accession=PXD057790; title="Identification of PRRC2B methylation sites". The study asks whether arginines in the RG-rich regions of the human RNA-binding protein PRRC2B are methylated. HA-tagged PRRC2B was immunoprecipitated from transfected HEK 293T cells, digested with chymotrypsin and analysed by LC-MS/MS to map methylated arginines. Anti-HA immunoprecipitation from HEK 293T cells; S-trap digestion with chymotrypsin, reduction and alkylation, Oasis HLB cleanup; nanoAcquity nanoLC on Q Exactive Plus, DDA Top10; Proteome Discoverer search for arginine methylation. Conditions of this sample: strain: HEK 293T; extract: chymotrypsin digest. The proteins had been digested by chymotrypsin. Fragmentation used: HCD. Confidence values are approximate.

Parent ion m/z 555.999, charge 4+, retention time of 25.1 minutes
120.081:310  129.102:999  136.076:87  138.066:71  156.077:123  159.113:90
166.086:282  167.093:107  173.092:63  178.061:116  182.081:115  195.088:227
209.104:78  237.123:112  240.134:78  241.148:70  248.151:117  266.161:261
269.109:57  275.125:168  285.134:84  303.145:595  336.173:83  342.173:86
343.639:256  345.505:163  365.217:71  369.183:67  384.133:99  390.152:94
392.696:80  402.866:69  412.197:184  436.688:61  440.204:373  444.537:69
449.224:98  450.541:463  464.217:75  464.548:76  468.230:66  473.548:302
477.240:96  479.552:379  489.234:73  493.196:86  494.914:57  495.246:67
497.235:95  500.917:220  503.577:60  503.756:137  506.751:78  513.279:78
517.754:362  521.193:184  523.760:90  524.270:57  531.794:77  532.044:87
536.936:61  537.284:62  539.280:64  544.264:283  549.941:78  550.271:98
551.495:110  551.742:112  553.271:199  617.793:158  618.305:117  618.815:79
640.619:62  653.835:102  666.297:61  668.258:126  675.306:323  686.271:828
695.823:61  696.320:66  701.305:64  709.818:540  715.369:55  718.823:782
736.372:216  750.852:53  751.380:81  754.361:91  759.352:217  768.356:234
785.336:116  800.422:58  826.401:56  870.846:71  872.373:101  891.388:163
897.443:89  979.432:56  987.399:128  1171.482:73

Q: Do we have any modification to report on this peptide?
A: No modifications to list.

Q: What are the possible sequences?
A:
#1 HKSKSEEAHAEDSVMDHHF (0.99)

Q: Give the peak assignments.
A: immonium F (120.08), y1 (166.09), int AH (209.10), b4²⁺ (241.15), b2-H2O (248.15), b2 (266.16), int HH (275.13), y2-H2O (285.13), y2 (303.15), y5²⁺ (343.64), b9³⁺ (345.51), b10³⁺ (369.18), int MDH (384.13), int DHH (390.15), b11³⁺ (412.20), y7²⁺ (436.69), y3 (440.20), b8²⁺ (449.22), b12³⁺ (450.54), b13³⁺ (479.55), b9²⁺ (517.75), int MDHH (521.19), b10-H2O²⁺ (544.26), parent-H2O⁴⁺ (551.50), parent-NH3⁴⁺ (551.74), b10²⁺ (553.27), b11²⁺ (617.79), b12-H2O²⁺ (666.30), y5-H2O (668.26), b12²⁺ (675.31), y5 (686.27), b13-H2O²⁺ (709.82), b13²⁺ (718.82), b14-H2O²⁺ (759.35), b14²⁺ (768.36), y6 (785.34), b7 (826.40), y15²⁺ (870.85), y7 (872.37), b16²⁺ (891.39), b8 (897.44), y8 (987.40)

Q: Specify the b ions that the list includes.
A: b2, b4, b7, b8, b9, b10, b11, b12, b13, b14 and b16.

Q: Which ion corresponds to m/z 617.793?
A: Ion: b11²⁺. m/z: 617.793. Corresponds to the first 11 residues (HKSKSEEAHAE), charge 2+.

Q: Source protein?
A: SERPINE1 mRNA-binding protein 1 (SERBP1, Q8NC51), residues 326 to 344.